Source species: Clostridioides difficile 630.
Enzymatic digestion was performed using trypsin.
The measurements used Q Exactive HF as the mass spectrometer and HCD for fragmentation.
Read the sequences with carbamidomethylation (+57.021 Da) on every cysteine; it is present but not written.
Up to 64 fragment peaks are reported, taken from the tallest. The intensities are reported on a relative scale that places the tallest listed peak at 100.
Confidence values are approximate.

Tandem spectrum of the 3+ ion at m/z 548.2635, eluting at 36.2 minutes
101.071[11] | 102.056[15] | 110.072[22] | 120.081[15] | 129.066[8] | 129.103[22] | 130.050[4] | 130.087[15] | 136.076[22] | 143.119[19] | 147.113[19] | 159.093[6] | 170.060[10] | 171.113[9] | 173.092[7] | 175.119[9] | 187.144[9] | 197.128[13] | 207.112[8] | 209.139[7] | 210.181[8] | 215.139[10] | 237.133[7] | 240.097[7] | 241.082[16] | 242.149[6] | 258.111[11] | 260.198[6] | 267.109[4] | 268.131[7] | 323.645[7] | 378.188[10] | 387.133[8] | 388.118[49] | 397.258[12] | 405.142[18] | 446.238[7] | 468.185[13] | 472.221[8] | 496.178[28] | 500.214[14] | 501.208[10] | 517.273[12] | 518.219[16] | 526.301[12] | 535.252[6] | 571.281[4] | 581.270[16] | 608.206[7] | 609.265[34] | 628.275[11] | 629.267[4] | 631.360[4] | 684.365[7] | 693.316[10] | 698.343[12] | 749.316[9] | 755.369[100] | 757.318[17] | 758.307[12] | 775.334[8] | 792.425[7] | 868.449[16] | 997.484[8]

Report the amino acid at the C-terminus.
Lysine, i.e. K.

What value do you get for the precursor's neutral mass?
By the relation M = (m/z − 1.00728) × 3, M is 1641.769 Da.

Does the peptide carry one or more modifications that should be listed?
Yes, the peptide is modified: oxidation on M3.

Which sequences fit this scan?
QEM[Oxidation]LQEIGGDEHIK (prob. 99%)

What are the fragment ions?
101.071 is a_1 | 102.056 is E immonium | 110.072 is H immonium | 129.103 is y_1-H2O | 130.087 is y_1-NH3 | 143.119 is IG-CO internal | 147.113 is y_1 | 171.113 is IG internal | 240.097 is b_2-H2O | 241.082 is b_2-NH3 | 242.149 is LQ internal | 258.111 is b_2 | 260.198 is y_2 | 267.109 is EH internal | 378.188 is y_7++ | 387.133 is b_3-H2O | 388.118 is b_3-NH3 | 397.258 is y_3 | 405.142 is b_3 | 500.214 is b_4-H2O | 501.208 is b_4-NH3 | 518.219 is b_4 | 526.301 is y_4 | 628.275 is b_5-H2O | 629.267 is b_5-NH3 | 698.343 is y_6 | 755.369 is y_7 | 757.318 is b_6-H2O | 758.307 is b_6-NH3 | 775.334 is b_6 | 868.449 is y_8 | 997.484 is y_9

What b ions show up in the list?
b2, b3, b4 and b6.

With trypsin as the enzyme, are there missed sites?
Missed cleavages: none.

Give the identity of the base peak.
The annotation at m/z 755.369 is y_7, which stands for the last 7 residues (GGDEHIK), charge 1+.

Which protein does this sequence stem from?
Glycine reductase complex component B subunits alpha and beta (Selenoprotein PB alpha/beta) (grdE, Q185M5), residues 31 to 44.